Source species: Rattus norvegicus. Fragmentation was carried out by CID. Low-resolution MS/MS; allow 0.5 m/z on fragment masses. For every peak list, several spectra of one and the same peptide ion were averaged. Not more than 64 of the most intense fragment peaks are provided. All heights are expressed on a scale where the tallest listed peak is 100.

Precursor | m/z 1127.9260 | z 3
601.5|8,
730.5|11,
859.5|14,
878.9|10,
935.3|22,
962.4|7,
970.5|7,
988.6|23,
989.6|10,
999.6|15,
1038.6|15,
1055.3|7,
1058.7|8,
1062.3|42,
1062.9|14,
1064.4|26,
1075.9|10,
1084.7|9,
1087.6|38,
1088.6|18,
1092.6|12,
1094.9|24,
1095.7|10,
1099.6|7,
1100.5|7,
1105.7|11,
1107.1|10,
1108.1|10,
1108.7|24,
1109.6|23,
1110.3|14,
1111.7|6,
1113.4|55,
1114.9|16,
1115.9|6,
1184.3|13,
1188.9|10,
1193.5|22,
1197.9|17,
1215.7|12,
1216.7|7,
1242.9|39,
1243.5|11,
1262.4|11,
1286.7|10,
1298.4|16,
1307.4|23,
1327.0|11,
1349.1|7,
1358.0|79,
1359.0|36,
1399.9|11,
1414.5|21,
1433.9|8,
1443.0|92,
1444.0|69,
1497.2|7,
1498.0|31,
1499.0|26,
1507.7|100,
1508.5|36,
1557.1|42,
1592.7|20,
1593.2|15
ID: TPAVEGLTEVEEEELRAELAKVEEEIVTLR
How sure: 0.99
Elemental formula: C146H245N37O54 | Bonds covered: 21 of 29 | Organism: Rattus norvegicus | Order taken from the database: T1-P2, L15-E18, I26-V27, T28-R30
Peak identities:
mz,ion
601.5,y5
730.5,y6
859.5,y7
878.9,y15^2 or b24-H2O^3
935.3,y16^2
962.4,y25^3
970.5,y8-H2O
988.6,y8
989.6,y8 iso1
999.6,y17^2
1038.6,y27^3
1055.3,y18-H2O^2
1062.3,y28^3
1064.4,y18^2
1087.6,y9
1088.6,y9 iso1
1184.3,y20-H2O^2
1193.5,y20^2
1197.9,b22^2
1215.7,y10
1216.7,y10 iso1
1242.9,y21^2
1262.4,b23^2
1286.7,y11
1298.4,y22-H2O^2
1307.4,y22^2
1327.0,b24^2
1358.0,y23^2
1399.9,y12
1414.5,y24^2
1433.9,y25-H2O^2
1443.0,y25^2
1497.2,b27^2
1507.7,y26^2
1557.1,y27^2
1592.7,y28^2